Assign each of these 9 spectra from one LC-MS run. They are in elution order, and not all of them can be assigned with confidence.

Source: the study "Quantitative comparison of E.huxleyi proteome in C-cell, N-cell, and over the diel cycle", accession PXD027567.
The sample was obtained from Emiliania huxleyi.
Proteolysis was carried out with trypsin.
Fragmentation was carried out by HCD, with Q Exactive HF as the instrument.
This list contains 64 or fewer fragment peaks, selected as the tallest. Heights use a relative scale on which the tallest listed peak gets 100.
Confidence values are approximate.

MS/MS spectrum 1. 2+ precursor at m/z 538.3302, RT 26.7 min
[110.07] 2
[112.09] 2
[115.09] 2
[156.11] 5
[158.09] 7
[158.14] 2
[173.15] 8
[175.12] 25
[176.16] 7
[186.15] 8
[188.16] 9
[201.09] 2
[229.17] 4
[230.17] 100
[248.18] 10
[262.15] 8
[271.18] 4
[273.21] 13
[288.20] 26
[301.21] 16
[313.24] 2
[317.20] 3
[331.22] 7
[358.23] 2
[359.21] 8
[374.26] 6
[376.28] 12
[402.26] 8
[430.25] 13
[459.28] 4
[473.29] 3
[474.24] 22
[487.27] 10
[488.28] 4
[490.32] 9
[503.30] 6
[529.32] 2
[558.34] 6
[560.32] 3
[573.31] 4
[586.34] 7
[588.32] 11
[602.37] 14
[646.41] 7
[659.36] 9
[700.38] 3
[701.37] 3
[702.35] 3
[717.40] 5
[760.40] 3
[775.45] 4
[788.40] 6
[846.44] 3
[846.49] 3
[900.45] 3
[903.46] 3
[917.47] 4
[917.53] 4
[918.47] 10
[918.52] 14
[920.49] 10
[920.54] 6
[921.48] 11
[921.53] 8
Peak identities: none
Sequences that fit: none found
Measured neutral mass: 1074.646 Da

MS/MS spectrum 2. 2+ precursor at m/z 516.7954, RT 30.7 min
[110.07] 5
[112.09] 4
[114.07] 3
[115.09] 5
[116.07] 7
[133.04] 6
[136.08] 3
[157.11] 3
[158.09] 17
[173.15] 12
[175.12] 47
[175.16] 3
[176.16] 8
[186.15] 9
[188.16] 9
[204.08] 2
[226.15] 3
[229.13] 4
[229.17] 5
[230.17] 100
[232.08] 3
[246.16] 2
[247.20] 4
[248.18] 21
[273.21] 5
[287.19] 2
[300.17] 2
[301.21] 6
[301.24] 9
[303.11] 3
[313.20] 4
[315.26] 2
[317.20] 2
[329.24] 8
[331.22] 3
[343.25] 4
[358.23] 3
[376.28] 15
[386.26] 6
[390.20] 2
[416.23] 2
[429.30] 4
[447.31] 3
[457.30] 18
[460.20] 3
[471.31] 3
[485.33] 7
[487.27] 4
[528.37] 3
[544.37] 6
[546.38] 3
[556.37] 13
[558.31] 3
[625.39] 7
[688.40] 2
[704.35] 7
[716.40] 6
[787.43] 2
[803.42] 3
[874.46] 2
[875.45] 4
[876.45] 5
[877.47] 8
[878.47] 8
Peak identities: 112.09 [imm R-NH3] | 133.04 [imm C(cam)] | 157.11 [y1-H2O] | 158.09 [y1-NH3] | 175.12 [y1] | 229.13 [y2-NH3] | 230.17 [tag ion] | 246.16 [y2] | 300.17 [y3-NH3] | 301.24 [a1] | 303.11 [internal C(+57.02)AA] | 329.24 [b1] | 386.26 [b2] | 429.30 [a3] | 457.30 [b3] | 460.20 [y4-NH3] | 528.37 [a4] | 556.37 [b4] | 688.40 [a5] | 704.35 [y7] | 716.40 [b5] | 787.43 [b6]
Sequences that fit:
#1 (+229.16)-VGAVC(+57.02)AAR (high, 95%)
Calculated mass: 1031.5749 Da | Measured neutral mass: 1031.576 Da

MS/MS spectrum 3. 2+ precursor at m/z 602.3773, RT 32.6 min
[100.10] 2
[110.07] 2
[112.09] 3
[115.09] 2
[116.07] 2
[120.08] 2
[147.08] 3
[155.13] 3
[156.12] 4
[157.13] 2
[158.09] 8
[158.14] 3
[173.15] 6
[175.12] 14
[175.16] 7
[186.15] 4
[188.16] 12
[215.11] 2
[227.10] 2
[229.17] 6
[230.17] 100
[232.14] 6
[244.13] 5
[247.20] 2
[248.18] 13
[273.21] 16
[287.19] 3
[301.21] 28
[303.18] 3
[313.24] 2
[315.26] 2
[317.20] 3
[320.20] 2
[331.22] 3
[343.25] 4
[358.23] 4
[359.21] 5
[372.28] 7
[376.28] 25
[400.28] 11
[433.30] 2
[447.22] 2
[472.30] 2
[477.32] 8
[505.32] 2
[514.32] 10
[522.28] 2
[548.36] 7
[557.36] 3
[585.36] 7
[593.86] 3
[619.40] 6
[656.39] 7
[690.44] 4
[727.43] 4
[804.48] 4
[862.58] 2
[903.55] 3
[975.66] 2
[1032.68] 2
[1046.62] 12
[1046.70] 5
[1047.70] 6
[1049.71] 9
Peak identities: 230.17 [tag ion] | 244.13 [internal AAT] | 273.21 [a1] | 301.21 [b1] | 372.28 [a2] | 376.28 [y1] | 400.28 [b2] | 477.32 [y2] | 548.36 [y3] | 557.36 [a4] | 585.36 [b4] | 593.86 [prec-NH3^2] | 619.40 [y4] | 656.39 [b5] | 727.43 [b6] | 804.48 [y6] | 903.55 [y7]
Sequences that fit:
#1 (+229.16)-AVQGAATK(+229.16) (high, 85%)
#2 something else (very low, 15%)
Calculated mass: 1202.7389 Da | Measured neutral mass: 1202.740 Da

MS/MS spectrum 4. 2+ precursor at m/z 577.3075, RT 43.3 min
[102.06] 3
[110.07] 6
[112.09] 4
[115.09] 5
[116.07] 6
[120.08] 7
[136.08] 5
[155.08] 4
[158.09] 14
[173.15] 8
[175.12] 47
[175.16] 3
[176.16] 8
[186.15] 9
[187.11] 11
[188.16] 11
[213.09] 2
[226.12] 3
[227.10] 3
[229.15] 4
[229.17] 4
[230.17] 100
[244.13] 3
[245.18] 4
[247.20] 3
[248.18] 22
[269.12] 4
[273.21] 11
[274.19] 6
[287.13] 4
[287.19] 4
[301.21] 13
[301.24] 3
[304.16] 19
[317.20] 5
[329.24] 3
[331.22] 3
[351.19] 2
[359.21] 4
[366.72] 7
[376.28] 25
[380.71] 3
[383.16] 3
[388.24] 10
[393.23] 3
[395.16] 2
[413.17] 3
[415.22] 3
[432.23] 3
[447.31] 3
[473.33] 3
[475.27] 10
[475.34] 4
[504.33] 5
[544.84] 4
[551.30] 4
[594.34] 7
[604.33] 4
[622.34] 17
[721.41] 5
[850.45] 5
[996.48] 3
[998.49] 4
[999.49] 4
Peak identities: 102.06 [imm E] | 112.09 [imm R-NH3] | 120.08 [imm F] | 158.09 [y1-NH3] | 175.12 [y1] | 230.17 [tag ion] | 273.21 [a1] | 287.13 [y2-NH3] | 301.21 [b1] | 304.16 [y2] | 388.24 [b2] | 475.27 [b3] | 594.34 [a4] | 604.33 [b4-H2O] | 622.34 [b4] | 721.41 [b5] | 850.45 [b6]
Sequences that fit:
#1 (+229.16)-ASSFVEER (high, 95%)
Calculated mass: 1152.5978 Da | Measured neutral mass: 1152.600 Da

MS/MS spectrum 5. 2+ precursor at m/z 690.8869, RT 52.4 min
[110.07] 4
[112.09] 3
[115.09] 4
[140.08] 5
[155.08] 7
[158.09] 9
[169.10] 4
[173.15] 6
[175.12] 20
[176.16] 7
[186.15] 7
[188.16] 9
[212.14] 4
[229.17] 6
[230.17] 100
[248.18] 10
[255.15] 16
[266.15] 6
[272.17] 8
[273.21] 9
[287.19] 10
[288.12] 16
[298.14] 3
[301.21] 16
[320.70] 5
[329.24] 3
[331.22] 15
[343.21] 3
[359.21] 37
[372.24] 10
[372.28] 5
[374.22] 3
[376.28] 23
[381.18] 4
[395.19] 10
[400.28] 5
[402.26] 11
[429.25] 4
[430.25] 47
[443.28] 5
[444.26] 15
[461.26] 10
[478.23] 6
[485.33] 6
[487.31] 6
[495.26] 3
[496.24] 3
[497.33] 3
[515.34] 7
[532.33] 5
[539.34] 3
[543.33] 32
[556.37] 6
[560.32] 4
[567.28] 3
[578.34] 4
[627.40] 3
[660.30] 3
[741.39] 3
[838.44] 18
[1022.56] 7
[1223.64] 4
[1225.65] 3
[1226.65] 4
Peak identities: 112.09 [imm R-NH3] | 158.09 [y1-NH3] | 175.12 [y1] | 230.17 [tag ion] | 255.15 [y2-NH3] | 266.15 [internal PPA] | 272.17 [y2] | 298.14 [internal PAE] | 331.22 [a1] | 343.21 [y3] | 359.21 [b1] | 395.19 [internal PPAE] | 402.26 [a2] | 430.25 [b2] | 444.26 [y4] | 496.24 [internal PPAET] | 515.34 [a3] | 543.33 [b3] | 567.28 [internal PPAETA] | 741.39 [y7] | 838.44 [y8] | 1022.56 [y10]
Sequences that fit:
#1 (+229.16)-EALPPAETAPR (high, 95%)
Calculated mass: 1379.7612 Da | Measured neutral mass: 1379.759 Da

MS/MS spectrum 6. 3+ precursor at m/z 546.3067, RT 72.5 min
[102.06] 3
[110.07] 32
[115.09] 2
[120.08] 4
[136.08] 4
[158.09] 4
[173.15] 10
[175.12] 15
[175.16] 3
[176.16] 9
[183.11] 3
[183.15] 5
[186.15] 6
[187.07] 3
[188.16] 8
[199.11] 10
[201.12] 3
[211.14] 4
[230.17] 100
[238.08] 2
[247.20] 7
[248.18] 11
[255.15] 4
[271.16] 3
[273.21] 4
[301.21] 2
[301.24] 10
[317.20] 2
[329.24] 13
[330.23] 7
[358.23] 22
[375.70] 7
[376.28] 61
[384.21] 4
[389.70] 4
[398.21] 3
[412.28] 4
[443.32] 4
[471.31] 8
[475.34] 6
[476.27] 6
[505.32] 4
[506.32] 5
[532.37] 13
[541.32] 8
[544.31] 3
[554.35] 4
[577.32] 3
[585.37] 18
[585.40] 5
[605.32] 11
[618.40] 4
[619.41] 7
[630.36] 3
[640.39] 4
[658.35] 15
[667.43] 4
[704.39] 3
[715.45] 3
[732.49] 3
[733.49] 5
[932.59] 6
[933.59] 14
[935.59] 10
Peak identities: 102.06 [imm E] | 230.17 [tag ion] | 301.24 [a1] | 329.24 [b1] | 376.28 [y1] | 412.28 [b2-CH4SO] | 475.34 [y2] | 476.27 [b2] | 532.37 [y3] | 541.32 [b3-CH4SO] | 577.32 [a3] | 605.32 [b3] | 640.39 [b4-CH4SO] | 704.39 [b4]
Sequences that fit:
#1 (+229.16)-VM(+15.99)EVTNGEGVK(+229.16) (moderate, 75%)
#2 something else (very low, 25%)
Measured neutral mass: 1635.898 Da

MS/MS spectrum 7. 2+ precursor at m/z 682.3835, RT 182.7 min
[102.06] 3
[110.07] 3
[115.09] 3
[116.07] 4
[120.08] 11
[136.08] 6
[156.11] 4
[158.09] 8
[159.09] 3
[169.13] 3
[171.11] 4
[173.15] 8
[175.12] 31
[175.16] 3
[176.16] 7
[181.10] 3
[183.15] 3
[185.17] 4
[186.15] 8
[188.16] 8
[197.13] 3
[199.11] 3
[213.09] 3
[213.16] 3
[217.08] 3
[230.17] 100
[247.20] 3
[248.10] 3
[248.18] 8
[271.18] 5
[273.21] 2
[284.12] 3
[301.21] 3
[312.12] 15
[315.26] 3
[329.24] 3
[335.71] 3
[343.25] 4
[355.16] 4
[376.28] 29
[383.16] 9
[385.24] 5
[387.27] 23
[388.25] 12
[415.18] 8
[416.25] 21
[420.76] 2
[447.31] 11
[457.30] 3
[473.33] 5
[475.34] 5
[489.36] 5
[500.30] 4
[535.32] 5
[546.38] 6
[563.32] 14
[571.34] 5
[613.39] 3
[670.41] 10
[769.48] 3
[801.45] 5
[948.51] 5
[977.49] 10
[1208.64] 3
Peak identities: 120.08 [imm F] | 158.09 [y1-NH3] | 159.09 [imm W] | 175.12 [y1] | 230.17 [tag ion] | 271.18 [y2-NH3] | 387.27 [y3] | 388.25 [a1] | 415.18 [internal PTTD] | 416.25 [b1] | 535.32 [a2] | 563.32 [b2] | 801.45 [y7] | 948.51 [y8] | 977.49 [b6]
Sequences that fit:
#1 (+229.16)-WFPTTDVLR (low, 45%)
#2 something else (low, 55%)
Measured neutral mass: 1362.752 Da

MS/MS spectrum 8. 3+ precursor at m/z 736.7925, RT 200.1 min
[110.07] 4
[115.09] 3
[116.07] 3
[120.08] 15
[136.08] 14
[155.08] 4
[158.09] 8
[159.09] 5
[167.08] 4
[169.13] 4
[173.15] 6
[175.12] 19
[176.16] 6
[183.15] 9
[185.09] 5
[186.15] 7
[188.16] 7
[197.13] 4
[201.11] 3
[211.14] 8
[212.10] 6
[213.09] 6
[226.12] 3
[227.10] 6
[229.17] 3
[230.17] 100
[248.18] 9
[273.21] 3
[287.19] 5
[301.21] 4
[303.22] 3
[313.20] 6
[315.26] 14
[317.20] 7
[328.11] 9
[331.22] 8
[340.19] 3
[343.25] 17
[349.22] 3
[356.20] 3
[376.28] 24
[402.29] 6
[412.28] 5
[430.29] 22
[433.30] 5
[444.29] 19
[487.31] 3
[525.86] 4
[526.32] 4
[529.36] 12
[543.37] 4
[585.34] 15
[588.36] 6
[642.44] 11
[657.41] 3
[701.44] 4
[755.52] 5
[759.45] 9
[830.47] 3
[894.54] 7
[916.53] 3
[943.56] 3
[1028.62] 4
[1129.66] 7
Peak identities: 120.08 [imm F] | 230.17 [tag ion] | 303.22 [a1] | 331.22 [b1] | 376.28 [y1] | 402.29 [a2] | 412.28 [b2-H2O] | 430.29 [b2] | 525.86 [y5^2] | 588.36 [b4] | 701.44 [b5] | 916.53 [b8]
Sequences that fit:
#1 (+229.16)-TVTGLTGGIEGLFK(+229.16)K(+229.16) (high, 90%)
Calculated mass: 2207.3498 Da | Measured neutral mass: 2207.356 Da

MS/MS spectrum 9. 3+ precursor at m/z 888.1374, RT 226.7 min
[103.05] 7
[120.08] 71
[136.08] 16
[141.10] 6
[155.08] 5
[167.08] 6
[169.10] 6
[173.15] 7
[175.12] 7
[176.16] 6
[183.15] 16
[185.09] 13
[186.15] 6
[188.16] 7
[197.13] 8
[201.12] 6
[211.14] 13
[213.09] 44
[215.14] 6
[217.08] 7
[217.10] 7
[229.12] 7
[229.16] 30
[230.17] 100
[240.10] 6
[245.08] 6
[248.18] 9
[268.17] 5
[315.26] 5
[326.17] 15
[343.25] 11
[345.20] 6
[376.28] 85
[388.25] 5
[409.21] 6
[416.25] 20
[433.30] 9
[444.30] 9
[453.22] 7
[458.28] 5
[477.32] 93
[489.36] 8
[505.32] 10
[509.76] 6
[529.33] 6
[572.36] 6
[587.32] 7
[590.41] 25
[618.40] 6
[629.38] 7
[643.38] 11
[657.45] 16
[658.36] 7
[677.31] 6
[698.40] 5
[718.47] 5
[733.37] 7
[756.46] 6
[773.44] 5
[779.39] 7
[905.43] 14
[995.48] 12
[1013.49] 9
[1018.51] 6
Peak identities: none
Sequences that fit: none found
Measured neutral mass: 2661.390 Da